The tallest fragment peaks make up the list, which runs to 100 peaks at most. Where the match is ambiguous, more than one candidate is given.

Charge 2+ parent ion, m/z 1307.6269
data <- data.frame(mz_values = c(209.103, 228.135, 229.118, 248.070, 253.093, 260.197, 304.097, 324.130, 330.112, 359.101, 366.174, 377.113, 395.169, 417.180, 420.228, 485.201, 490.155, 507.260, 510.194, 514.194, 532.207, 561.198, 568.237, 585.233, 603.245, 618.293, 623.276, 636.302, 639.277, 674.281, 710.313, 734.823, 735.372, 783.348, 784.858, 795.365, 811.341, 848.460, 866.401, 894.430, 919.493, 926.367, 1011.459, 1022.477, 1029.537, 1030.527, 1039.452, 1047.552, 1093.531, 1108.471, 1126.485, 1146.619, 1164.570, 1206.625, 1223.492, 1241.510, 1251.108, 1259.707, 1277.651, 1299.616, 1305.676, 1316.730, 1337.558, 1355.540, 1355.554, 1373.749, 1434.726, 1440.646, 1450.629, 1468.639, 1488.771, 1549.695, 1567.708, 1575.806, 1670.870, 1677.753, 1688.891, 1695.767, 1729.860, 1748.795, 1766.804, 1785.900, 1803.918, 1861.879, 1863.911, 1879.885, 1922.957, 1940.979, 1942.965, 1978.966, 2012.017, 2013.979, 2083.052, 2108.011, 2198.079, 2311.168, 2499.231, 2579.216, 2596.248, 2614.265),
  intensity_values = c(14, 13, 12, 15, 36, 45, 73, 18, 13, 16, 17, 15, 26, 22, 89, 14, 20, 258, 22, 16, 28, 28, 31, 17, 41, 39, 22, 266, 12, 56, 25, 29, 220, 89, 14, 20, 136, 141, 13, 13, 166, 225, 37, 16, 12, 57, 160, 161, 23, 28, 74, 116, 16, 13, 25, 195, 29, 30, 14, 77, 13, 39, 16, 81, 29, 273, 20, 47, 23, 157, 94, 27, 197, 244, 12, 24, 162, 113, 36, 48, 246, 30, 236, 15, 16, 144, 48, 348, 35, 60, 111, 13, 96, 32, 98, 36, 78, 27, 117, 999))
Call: DGMIDAAHDLSDGGLVQALVESC[Carbamidomethyl]LK
Chance of being right: 99%
Molecular formula: C109H180N30O40S2; Theoretical neutral mass: 2613.2415 Da; Precursor mass error: -0.8 ppm; Protein match: Phosphoribosylformylglycinamidine synthase subunit PurL (purL, A0ABY3Z3V4); Residues: 638-662; Taxon: Streptomyces rimosus; Neutral mass: 2613.239 Da
Annotated peaks: 260.20 is y2, 420.23 is y3, 507.26 is y4, 636.30 is y5, 735.37 is y6, 848.46 is y7, 919.49 is y8, 1047.55 is y9, 1146.62 is y10, 1259.71 is y11, 1316.73 is y12, 1373.75 is y13, 1488.77 is y14, 1575.81 is y15, 1688.89 is y16, 1803.92 is y17, 1940.98 is y18, 2012.02 is y19, 2083.05 is y20, 2198.08 is y21, 2311.17 is y22, 2499.23 is y24, 304.10 is b3, 417.18 is b4, 532.21 is b5, 603.25 is b6, 674.28 is b7, 811.34 is b8, 926.37 is b9, 1039.45 is b10, 1126.49 is b11, 1241.51 is b12, 1355.55 is b14, 1468.64 is b15, 734.82 is b15++, 1567.71 is b16, 1695.77 is b17, 1766.80 is b18, 1879.89 is b19, 1978.97 is b20, 2108.01 is b21, 618.29 is y5-H2O, 1029.54 is y9-H2O, 1030.53 is y9-NH3, 1670.87 is y16-H2O, 1785.90 is y17-H2O, 1922.96 is y18-H2O, 514.19 is b5-H2O, 585.23 is b6-H2O, 1108.47 is b11-H2O, 1223.49 is b12-H2O, 1450.63 is b15-H2O, 1549.70 is b16-H2O, 1677.75 is b17-H2O, 1748.80 is b18-H2O, 1861.88 is b19-H2O, 783.35 is a8, 1011.46 is a10, 1440.65 is a15, 2614.27 is precursor, 209.10 is internal-AH, 228.14 is internal-VQ, 229.12 is internal-ID, 248.07 is internal-SC[Carbamidomethyl], 253.09 is internal-HD, 324.13 is internal-AHD, 359.10 is internal-ESC[Carbamidomethyl]-H2O, 377.11 is internal-ESC[Carbamidomethyl], 395.17 is internal-DAAH

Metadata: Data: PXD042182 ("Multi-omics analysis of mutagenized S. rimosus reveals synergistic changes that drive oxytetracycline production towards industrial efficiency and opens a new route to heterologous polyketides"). The sample material stems from Streptomyces rimosus subsp. rimosus. Recorded for this sample: material: cells. Protein cleavage by trypsin. The experiment used Q Exactive HF as its mass spectrometer. Note that fragments of known charge are reported as if singly charged.